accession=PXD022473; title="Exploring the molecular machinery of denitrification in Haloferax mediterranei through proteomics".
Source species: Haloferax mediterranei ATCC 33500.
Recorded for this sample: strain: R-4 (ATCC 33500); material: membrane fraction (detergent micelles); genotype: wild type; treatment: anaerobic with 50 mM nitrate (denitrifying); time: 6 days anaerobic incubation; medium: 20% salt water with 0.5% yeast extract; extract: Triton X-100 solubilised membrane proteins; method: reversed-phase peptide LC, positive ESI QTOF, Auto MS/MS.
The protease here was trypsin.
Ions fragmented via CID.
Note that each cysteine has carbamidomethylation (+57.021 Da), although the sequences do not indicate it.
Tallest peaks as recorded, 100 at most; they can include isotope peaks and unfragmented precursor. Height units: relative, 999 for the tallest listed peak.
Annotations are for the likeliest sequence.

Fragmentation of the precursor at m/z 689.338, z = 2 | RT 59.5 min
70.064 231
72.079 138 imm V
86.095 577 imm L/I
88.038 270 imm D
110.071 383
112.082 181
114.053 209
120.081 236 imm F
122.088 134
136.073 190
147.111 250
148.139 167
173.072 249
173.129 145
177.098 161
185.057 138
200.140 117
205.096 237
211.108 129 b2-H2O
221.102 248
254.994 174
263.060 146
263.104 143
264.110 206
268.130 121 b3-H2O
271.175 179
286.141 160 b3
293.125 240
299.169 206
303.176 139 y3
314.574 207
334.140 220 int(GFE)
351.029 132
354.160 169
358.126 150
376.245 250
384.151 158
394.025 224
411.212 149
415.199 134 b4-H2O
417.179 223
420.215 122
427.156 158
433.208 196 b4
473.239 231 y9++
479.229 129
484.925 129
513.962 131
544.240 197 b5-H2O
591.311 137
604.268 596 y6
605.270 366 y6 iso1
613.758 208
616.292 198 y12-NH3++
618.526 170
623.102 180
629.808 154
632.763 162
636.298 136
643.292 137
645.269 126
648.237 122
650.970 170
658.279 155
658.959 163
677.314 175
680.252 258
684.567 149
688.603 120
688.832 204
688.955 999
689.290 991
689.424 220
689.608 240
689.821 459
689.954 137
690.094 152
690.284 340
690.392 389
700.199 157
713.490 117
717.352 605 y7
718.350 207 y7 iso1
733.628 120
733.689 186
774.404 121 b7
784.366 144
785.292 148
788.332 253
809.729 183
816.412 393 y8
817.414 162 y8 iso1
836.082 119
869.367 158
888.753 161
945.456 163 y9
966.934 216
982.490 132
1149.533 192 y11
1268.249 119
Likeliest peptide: EVGFEVIEGDGAR
Match probability: 0.99
PTMs: none | Chemical formula: C59H92N16O22 | Monoisotopic mass: 1376.6572 Da | Explained intensity: 27% | Bond coverage: 7 of 12 | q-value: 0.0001 | Protein match: Potassium transporter Trk (trkA, I3R6U6) | Order not shown by the fragments: E1-V2, E8-D10, G11-R13